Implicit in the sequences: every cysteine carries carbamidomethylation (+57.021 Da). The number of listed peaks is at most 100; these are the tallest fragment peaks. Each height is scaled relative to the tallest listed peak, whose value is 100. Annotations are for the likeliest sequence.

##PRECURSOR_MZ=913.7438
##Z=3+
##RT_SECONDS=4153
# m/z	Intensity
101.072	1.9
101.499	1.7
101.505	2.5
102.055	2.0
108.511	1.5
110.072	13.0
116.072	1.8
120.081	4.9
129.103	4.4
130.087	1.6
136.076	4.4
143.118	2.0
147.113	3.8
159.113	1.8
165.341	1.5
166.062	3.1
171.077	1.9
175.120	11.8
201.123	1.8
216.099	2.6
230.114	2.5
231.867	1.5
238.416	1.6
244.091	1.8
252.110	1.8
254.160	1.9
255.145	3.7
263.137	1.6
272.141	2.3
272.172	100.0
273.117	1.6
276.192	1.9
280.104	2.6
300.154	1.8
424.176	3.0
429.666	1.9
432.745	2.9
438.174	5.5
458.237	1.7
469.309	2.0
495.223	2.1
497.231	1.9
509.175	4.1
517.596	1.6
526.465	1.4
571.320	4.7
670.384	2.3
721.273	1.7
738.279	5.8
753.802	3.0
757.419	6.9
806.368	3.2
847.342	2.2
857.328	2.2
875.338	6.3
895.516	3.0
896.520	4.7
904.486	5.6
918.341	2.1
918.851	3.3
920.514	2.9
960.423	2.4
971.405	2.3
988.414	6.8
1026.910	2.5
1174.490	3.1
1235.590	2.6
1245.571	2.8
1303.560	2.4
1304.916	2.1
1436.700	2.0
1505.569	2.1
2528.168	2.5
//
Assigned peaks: [(175.120, "y1"), (272.172, "y2"), (458.237, "y4"), (571.320, "y5"), (670.384, "y6"), (757.419, "y7"), (904.486, "y8"), (166.062, "b1"), (280.104, "b2"), (509.175, "b4"), (738.279, "b6"), (875.338, "b7"), (438.174, "b7 2+"), (988.414, "b8"), (1174.490, "b9"), (1303.560, "b10"), (254.160, "y2-H2O"), (255.145, "y2-NH3"), (857.328, "b7-H2O"), (429.666, "b7-NH3 2+"), (971.405, "b8-NH3"), (1026.910, "b17-NH3 2+"), (252.110, "a2"), (847.342, "a7"), (960.423, "a8"), (216.099, "NE-CO internal"), (230.114, "TQ internal"), (244.091, "NE internal"), (300.154, "IAD internal"), (101.072, "immonium Q"), (102.055, "immonium E"), (110.072, "immonium H"), (120.081, "immonium F")]
Rank 1: (+27.99)-HNNDTQHIWESDSNEFSVIADPR - 85%; or something unlisted - 15%
Calculated monoisotopic mass: 2738.1957 Da; Precursor error: +5.1 ppm; Matched intensity: 70%; Bond coverage: 15 of 22; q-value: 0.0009; Precursor neutral mass: 2738.210 Da; Residues whose order the peaks leave open: N3-D4, T5-Q6, S11-E15, A20-D21

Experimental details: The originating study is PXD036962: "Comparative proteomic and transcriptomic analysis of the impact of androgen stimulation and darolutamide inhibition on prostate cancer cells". Sample organism: Homo sapiens. Sample details: strain: VCaP; material: prostate cancer cell line. Enzyme: trypsin. Mass spectrometer: Q Exactive Plus. Fragmentation method: HCD.